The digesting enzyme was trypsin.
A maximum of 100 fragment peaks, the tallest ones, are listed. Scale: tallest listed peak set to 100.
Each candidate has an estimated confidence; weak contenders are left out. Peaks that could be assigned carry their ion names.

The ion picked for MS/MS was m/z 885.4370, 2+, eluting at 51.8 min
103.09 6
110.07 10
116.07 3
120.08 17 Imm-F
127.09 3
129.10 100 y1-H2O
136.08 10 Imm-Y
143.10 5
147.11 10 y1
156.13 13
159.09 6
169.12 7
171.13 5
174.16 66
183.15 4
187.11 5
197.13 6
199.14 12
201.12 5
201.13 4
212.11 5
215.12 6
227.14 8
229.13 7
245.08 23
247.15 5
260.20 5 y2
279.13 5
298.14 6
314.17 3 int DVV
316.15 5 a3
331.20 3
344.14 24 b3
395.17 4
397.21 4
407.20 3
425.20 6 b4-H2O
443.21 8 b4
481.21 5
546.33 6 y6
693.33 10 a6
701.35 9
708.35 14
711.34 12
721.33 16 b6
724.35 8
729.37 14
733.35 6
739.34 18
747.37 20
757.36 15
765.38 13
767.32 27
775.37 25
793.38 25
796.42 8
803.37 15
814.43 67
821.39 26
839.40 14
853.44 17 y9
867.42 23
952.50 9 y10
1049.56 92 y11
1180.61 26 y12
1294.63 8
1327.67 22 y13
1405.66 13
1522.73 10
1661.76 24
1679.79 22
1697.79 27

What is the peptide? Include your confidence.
{"EDVVFMPVSGYTGAGLK": "probable, 90%"}